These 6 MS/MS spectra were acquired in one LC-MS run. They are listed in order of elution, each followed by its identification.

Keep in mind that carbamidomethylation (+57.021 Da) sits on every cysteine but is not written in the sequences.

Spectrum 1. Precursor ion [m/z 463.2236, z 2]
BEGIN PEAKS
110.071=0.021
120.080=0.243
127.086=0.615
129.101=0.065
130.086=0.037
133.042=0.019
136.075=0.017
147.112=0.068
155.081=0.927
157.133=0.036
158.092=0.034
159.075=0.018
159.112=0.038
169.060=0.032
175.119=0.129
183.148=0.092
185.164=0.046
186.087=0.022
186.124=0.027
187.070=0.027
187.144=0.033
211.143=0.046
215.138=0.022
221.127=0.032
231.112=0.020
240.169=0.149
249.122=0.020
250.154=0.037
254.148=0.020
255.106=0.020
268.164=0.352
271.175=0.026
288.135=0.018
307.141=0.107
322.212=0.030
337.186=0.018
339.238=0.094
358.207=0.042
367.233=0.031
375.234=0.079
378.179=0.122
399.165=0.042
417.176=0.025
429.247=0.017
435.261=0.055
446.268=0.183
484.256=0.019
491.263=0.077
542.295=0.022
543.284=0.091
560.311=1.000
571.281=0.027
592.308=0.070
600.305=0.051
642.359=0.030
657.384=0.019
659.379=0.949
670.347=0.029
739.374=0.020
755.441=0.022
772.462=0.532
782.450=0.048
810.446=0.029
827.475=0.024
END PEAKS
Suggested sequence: EGFTLACK
Probability correct: 90%
Mass error: -5.2 ppm
Bond coverage: 6 of 7
Neutral mass: 924.433 Da
Assigned peaks: imm(F) = 120.080 | y3+ = 378.179 | y2+ = 307.141 | y4+ = 491.263 | y5+ = 592.308 | y1+ = 147.112 | y1-H2O+ = 129.101 | y1-NH3+ = 130.086 | b2-H2O+ = 169.060 | b2+ = 187.070 | b4-H2O+ = 417.176 | y6+ = 739.374 | imm(C(cam)) = 133.042 | a2+ = 159.075
Looks chimeric with: GPLVNASLR, charge 2, m/z 463.77; its peaks: b2+ = 155.081 | y1+ = 175.119 | b3+ = 268.164 | b4+ = 367.233 | y3+ = 375.234 | y4+ = 446.268 | y5+ = 560.311 | y6+ = 659.379 | y7+ = 772.462

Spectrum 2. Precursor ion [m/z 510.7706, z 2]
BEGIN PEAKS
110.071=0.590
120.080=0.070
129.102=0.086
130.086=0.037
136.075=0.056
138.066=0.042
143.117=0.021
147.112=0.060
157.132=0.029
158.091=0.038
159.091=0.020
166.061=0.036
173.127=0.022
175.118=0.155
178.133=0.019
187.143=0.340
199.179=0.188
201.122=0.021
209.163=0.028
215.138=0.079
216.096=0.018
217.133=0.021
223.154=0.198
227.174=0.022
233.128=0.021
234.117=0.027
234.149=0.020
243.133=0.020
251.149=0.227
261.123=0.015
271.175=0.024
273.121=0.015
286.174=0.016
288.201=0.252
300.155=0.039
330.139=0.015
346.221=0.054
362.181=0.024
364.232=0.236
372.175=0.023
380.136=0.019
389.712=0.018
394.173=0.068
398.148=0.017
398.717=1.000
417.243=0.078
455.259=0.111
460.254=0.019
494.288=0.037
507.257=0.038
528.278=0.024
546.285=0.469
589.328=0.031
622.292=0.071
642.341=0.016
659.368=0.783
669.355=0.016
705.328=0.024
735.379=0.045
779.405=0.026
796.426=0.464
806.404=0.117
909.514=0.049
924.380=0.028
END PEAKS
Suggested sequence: TIAIDICSK
Probability correct: 90%
Mass error: -5.4 ppm
Bond coverage: 6 of 8
Neutral mass: 1019.527 Da
Assigned peaks: a2+ = 187.143 | y7+ = 806.404 | y1-H2O+ = 129.102 | b2+ = 215.138 | y5+ = 622.292 | y3+ = 394.173 | y1+ = 147.112 | y4+ = 507.257 | y1-NH3+ = 130.086 | b3+ = 286.174

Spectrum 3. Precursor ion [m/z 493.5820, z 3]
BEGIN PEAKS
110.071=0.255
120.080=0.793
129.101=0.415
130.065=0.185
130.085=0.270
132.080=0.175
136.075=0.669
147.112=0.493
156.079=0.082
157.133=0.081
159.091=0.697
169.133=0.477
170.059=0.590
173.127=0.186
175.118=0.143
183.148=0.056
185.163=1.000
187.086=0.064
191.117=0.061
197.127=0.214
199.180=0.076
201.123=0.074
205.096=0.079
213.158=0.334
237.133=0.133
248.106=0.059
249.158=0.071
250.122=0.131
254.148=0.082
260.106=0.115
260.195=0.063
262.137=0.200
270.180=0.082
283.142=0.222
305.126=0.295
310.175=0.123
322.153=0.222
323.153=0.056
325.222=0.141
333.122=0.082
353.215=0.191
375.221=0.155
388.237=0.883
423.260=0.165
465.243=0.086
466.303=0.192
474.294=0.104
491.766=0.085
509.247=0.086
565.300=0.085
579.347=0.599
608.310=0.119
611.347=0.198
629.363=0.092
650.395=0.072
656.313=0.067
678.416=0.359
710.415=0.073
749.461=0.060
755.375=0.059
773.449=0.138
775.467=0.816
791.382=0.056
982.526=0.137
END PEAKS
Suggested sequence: WYFGTNVHVIDK
Probability correct: 99%
Mass error: -7.6 ppm
Bond coverage: 8 of 11
Neutral mass: 1477.724 Da
Assigned peaks: imm(F) = 120.080 | imm(W) = 159.091 | imm(Y) = 136.075 | y1+ = 147.112 | y1-H2O+ = 129.101 | y1-NH3+ = 130.085 | imm(H) = 110.071 | a2+ = 322.153 | y2+ = 262.137 | y5+ = 611.347 | y3+ = 375.221 | y9+ = 982.526 | y4+ = 474.294 | int HVID = 465.243 | y10++ = 565.300 | y9++ = 491.766 | y6+ = 710.415

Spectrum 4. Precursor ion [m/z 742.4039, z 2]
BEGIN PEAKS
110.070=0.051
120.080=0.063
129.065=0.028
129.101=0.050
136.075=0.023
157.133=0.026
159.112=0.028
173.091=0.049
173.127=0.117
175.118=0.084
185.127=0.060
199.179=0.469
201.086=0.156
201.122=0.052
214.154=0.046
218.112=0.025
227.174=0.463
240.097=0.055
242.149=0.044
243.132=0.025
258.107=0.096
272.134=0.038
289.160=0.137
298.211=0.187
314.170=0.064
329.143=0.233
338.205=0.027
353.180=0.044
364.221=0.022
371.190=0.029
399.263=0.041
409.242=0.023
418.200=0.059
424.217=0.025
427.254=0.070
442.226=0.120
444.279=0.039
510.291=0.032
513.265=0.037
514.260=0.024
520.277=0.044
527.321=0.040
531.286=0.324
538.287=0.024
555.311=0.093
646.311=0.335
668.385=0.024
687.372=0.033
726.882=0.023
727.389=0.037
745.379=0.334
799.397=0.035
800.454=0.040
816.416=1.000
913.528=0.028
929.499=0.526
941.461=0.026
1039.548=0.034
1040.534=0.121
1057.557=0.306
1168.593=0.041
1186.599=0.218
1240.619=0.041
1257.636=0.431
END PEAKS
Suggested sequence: LLAEQIAVDLENR
Probability correct: 99%
Mass error: -7.4 ppm
Bond coverage: 11 of 12
Neutral mass: 1482.793 Da
Assigned peaks: y7+ = 816.416 | y8+ = 929.499 | a2+ = 199.179 | b2+ = 227.174 | y11+ = 1257.636 | y5+ = 646.311 | y6+ = 745.379 | y4+ = 531.286 | y9+ = 1057.557 | int AEQ = 329.143 | y10+ = 1186.599 | b3+ = 298.211 | int AE = 201.086 | y2+ = 289.160 | y9-NH3+ = 1040.534 | int LAEQ = 442.226 | int EQ = 258.107 | b5+ = 555.311 | y1+ = 175.118 | b4+ = 427.254 | int LAE = 314.170 | int LA = 185.127 | y3+ = 418.200 | int EQ-H2O = 240.097 | int AE-CO = 173.091 | int QI-CO = 214.154 | int EQI-H2O = 353.180 | y9-H2O++ = 520.277 | int QI = 242.149 | y10-H2O+ = 1168.593 | y11-NH3+ = 1240.619 | y2-NH3+ = 272.134 | y7-NH3+ = 799.397 | y9-H2O+ = 1039.548 | int EQI = 371.190 | int LA-CO = 157.133 | int LE = 243.132 | b5-NH3+ = 538.287 | y4-NH3+ = 514.260 | b4-H2O+ = 409.242

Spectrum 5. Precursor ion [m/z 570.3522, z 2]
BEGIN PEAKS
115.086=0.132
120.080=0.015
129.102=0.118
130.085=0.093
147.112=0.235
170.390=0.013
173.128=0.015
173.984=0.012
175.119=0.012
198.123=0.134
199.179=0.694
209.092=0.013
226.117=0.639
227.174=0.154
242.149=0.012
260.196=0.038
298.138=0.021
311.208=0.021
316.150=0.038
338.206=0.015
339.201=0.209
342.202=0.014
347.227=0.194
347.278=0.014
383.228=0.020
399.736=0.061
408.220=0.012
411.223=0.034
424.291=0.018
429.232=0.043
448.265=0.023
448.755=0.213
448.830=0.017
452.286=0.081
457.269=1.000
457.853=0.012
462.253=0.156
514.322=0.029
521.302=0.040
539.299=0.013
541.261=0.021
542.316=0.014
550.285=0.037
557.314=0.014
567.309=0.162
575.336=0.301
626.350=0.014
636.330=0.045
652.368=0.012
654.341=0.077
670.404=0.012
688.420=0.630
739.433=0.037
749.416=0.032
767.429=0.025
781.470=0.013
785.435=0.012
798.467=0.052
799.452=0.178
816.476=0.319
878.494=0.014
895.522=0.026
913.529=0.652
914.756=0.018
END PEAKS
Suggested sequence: LLPQILDSLK
Probability correct: 99%
Mass error: -5.5 ppm
Bond coverage: 8 of 9
Neutral mass: 1138.690 Da
Assigned peaks: y8++ = 457.269 | a2+ = 199.179 | y8+ = 913.529 | int PQ = 226.117 | y6+ = 688.420 | y7+ = 816.476 | y5+ = 575.336 | y1+ = 147.112 | y8-NH3++ = 448.755 | int LPQ = 339.201 | y3+ = 347.227 | y7-NH3+ = 799.452 | int PQILD = 567.309 | y4+ = 462.253 | b2+ = 227.174 | int PQ-CO = 198.123 | y1-H2O+ = 129.102 | y1-NH3+ = 130.085 | b4+ = 452.286 | int PQILDS = 654.341 | y7-H2O++ = 399.736 | y7-H2O+ = 798.467 | int ILDS = 429.232 | int LDS = 316.150 | y2+ = 260.196 | y8-H2O+ = 895.522 | y8-H2O++ = 448.265 | int LDS-H2O = 298.138 | a4+ = 424.291 | int ILD = 342.202 | int QI = 242.149 | y6-H2O+ = 670.404

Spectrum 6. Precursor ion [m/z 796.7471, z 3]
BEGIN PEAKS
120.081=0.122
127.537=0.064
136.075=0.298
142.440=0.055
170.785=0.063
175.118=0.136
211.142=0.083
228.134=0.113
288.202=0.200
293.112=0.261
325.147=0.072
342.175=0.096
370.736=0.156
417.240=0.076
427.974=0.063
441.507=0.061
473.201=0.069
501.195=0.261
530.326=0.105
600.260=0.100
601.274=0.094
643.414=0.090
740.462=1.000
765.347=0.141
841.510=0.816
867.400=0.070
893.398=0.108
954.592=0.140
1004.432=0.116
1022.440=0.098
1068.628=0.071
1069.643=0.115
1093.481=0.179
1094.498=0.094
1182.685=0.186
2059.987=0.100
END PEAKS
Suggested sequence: EPYEVFQEALNNITPLLEIR
Probability correct: 99%
Mass error: -7.4 ppm
Bond coverage: 14 of 19
Neutral mass: 2387.219 Da
Assigned peaks: y6+ = 740.462 | y7+ = 841.510 | imm(Y) = 136.075 | int YE = 293.112 | b4-H2O+ = 501.195 | y2+ = 288.202 | y10+ = 1182.685 | b9+ = 1093.481 | y6++ = 370.736 | b6+ = 765.347 | y8+ = 954.592 | y1+ = 175.118 | imm(F) = 120.081 | b8-H2O+ = 1004.432 | int LN = 228.134 | b7+ = 893.398 | y4+ = 530.326 | b5-H2O+ = 600.260 | b8+ = 1022.440 | int LNN = 342.175 | y5+ = 643.414 | int PL = 211.142 | y3+ = 417.240 | y9+ = 1068.628

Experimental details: The protease used was trypsin. MS instrument: Orbitrap Exploris 480 | fragmentation: HCD.